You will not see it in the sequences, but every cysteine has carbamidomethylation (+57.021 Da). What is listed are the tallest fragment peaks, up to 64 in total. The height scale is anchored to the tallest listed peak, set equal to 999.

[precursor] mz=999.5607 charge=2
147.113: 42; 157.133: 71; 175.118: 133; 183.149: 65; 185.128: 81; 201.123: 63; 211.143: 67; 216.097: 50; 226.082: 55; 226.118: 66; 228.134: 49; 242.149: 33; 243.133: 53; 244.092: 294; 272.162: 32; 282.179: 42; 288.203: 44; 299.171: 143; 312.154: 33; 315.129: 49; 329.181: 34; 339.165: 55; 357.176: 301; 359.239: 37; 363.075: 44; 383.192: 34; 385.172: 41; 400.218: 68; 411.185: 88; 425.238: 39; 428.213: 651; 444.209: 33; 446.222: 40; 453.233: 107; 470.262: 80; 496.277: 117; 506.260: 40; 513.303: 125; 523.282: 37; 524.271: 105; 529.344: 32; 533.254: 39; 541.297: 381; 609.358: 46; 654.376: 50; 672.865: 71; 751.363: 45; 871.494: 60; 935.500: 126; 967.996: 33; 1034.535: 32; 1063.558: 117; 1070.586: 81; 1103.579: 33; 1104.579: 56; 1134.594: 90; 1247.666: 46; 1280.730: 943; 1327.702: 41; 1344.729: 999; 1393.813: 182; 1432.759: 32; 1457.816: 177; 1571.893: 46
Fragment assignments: 157.13 -> a2, 175.12 -> y1, 183.15 -> internal-IP-CO, 185.13 -> b2, 211.14 -> internal-IP, 216.10 -> internal-NE-CO, 226.08 -> internal-NE-H2O, 228.13 -> internal-IN, 242.15 -> internal-GLA, 243.13 -> internal-EI, 244.09 -> internal-NE, 272.16 -> internal-TGL, 282.18 -> internal-PLA, 288.20 -> y2, 299.17 -> b3, 339.17 -> internal-INE-H2O, 357.18 -> internal-INE, 359.24 -> y3, 400.22 -> a4, 411.19 -> b4-NH3, 428.21 -> b4, 470.26 -> internal-INEI, 513.30 -> a5, 523.28 -> b5-H2O, 524.27 -> b5-NH3, 529.34 -> y5, 541.30 -> b5, 654.38 -> b6, 672.87 -> y13^2+, 871.49 -> y9-CH4SO, 935.50 -> y9, 1063.56 -> y10, 1070.59 -> y11-CH4SO, 1134.59 -> y11, 1247.67 -> y12, 1280.73 -> y13-CH4SO, 1327.70 -> y13-NH3, 1344.73 -> y13, 1393.81 -> y14-CH4SO, 1457.82 -> y14
Interpretation: AINEIIPLAQGTM[Oxidation]TGLAIR, almost certain
Modified residues: oxidation on M13; Calculated monoisotopic mass: 1997.0979 Da; Precursor error: +4.5 ppm; Cleavages seen: 13 of 18; From protein: Matrilin-4 isoform X1 (matn4, A0AC58JRA4); Protein positions: 101-119; Order not shown by the fragments: A1-I2, G11-T14, G15-L16

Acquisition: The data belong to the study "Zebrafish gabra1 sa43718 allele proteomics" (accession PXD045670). Source species: Danio rerio. Protein cleavage by trypsin. The mass spectrometer was Q Exactive.